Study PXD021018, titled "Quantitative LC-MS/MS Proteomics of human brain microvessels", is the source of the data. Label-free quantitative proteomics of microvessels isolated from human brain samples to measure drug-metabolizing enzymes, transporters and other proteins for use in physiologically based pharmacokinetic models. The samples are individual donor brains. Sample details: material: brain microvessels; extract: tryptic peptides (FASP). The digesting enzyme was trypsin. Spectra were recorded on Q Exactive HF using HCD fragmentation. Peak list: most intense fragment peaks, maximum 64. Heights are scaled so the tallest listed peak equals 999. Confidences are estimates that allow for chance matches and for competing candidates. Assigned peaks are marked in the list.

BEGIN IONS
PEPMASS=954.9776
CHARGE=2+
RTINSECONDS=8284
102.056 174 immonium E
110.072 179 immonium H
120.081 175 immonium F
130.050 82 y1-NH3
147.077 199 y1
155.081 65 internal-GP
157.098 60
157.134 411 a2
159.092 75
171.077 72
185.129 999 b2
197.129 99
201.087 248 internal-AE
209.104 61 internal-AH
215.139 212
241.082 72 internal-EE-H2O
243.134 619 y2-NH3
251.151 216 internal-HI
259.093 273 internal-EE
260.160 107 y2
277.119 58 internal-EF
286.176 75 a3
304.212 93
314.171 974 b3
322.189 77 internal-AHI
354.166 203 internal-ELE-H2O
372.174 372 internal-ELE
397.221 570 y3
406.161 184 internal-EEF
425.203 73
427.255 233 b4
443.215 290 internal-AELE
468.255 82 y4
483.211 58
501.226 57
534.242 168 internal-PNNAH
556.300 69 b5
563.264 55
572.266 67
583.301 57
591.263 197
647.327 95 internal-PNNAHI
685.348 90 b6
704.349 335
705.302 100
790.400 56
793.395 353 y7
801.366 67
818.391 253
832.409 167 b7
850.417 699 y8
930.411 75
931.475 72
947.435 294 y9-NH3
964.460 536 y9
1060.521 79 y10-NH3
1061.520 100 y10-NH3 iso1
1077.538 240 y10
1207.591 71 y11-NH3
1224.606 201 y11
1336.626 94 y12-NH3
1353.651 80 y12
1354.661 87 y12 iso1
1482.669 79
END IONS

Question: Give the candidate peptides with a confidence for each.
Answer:
1) LAELEEFINGPNNAHIQ: firm